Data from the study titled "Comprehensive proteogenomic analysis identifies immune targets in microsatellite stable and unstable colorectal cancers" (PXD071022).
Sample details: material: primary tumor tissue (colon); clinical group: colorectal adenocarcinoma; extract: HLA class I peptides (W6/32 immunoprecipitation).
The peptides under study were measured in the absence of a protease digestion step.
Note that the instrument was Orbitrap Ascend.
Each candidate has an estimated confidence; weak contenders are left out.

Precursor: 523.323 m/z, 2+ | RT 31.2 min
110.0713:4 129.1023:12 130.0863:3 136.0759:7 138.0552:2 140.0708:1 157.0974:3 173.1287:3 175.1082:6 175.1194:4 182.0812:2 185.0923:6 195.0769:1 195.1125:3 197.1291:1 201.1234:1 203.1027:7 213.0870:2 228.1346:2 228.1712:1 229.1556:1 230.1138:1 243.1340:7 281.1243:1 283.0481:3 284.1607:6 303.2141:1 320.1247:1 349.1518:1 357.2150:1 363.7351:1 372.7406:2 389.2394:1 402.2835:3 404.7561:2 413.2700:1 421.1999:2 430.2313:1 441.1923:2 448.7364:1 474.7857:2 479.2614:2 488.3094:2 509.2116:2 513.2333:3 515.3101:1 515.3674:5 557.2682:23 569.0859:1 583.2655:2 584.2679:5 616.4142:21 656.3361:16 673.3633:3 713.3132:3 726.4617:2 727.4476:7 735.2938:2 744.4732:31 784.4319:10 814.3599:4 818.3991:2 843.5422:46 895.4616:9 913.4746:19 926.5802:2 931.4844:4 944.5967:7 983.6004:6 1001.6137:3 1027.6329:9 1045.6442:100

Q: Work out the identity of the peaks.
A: 175.1082 (a2+); 175.1194 (y1+); 185.0923 (b2-H2O+); 203.1027 (b2+); 284.1607 (b3-H2O+); 303.2141 (y2+); 363.7351 (y6-H2O++); 372.7406 (y6++); 402.2835 (y3+); 413.2700 (y7-H2O++); 430.2313 (b4+); 515.3674 (y4+); 616.4142 (y5+); 726.4617 (y6-H2O+); 727.4476 (y6-NH3+); 744.4732 (y6+); 843.5422 (y7+); 926.5802 (y8-H2O+); 944.5967 (y8+); 1045.6442 (p+)

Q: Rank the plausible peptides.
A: TTVQTIVKR [almost certain, 99%]

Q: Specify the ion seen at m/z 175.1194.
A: m/z 175.1194 is y1+: the last residue (R), charge 1+.

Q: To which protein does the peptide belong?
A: Kinesin-like protein KIF1C (KIF1C, O43896), residues 702 to 710.